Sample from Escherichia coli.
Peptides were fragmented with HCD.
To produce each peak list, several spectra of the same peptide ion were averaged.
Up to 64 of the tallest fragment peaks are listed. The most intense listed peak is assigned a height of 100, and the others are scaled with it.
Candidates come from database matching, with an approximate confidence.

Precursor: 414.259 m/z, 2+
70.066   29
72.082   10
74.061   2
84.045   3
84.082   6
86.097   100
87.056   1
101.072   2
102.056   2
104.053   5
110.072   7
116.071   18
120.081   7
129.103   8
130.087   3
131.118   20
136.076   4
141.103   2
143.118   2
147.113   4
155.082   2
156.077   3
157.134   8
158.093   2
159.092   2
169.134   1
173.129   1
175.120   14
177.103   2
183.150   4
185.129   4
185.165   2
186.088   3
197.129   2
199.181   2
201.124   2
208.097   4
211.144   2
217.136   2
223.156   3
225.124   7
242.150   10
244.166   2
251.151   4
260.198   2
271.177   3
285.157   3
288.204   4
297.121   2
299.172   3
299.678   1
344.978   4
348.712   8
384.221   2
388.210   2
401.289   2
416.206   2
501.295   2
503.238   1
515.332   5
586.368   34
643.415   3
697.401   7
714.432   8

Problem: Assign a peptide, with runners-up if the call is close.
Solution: LQANLLR
Assignment confidence: 0.99
Also possible: none

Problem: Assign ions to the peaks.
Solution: imm(Q-NH3) 84.05 | imm(L/I) 86.10 | imm(N) 87.06 | imm(Q) 101.07 | y1-NH3 158.09 | y1 175.12 | internal AN 186.09 | b2-NH3 225.12 | b2 242.15 | y2-NH3 271.18 | y2 288.20 | internal ANL 299.17 | y3 401.29 | y4 515.33 | y5 586.37 | y6-NH3 697.40 | y6 714.43

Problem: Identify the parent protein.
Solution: Chromosome partition protein MukF (mukF, P60293), residues 229 to 235.

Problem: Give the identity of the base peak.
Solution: The peak at m/z 86.097 is assigned to imm(L/I), which represents the immonium ion of leucine or isoleucine.

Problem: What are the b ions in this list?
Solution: b2.

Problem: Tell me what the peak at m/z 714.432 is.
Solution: At m/z 714.432 the ion is y6, which denotes the last 6 residues (QANLLR), charge 1+.